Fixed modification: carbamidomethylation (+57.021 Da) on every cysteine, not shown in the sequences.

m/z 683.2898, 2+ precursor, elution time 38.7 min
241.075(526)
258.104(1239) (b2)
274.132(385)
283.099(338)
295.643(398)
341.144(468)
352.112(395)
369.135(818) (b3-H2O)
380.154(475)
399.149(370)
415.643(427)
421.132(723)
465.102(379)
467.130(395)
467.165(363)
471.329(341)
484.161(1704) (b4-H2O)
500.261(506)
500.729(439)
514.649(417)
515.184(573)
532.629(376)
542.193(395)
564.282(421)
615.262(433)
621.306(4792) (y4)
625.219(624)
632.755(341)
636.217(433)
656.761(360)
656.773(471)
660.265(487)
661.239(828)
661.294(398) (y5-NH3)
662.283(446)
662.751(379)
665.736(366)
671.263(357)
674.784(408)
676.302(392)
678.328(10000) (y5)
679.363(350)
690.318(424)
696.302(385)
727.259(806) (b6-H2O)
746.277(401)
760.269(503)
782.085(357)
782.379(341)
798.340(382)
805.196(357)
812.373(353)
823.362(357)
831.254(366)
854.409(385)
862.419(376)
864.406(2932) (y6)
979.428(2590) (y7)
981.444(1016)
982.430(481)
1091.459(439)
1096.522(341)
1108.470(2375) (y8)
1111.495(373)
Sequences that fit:
1) EQEDWGPYWR | 99%
Modifications: none
Molecular formula: C63H80N16O19
Precursor mass error: -9.9 ppm
Matched intensity: 54%
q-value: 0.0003
Observed mass: 1364.565 Da
Order not fixed by the main ion series: E1-Q2, P7-R10

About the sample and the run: Recorded for this sample: organism: Macaca fascicularis; material: sperm. enzyme=trypsin. Which instrument? timsTOF Pro.